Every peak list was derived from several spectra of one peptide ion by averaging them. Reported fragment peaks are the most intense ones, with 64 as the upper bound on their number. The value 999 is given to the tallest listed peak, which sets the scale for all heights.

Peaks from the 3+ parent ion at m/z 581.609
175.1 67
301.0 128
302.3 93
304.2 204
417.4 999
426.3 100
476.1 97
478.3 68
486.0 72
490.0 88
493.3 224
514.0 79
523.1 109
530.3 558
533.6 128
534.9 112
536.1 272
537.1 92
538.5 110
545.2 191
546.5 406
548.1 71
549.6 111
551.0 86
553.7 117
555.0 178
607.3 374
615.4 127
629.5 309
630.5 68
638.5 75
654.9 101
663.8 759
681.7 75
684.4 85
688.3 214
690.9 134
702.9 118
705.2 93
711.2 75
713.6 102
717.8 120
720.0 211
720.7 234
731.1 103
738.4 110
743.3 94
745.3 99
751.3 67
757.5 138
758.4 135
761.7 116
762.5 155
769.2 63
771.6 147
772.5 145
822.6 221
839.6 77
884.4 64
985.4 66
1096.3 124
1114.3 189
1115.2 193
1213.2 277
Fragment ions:
ion	m/z
y1+	175.1
y2+	304.2
y3+	417.4
y4+	530.3
y5+	629.5
y8++	534.9
b5+	546.5
b8+	985.4
b8++	493.3
b9+	1114.3
b10++	607.3
b11++	663.8
b12++	720.7
b11-H2O++	654.9
y5+ M+1	630.5
Proposed peptide: TVDDDEFYEVLIER [99%]
Intensity explained: 44% | Bonds covered: 8 of 13 | From protein: Uncharacterized protein C1683.06c (SPBC1683.06c, Q9P6J4) | Location: 292-305 | Species: Schizosaccharomyces pombe

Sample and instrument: The sample derives from Schizosaccharomyces pombe. Ions fragmented via CID. Low-resolution MS/MS; allow 0.5 m/z on fragment masses.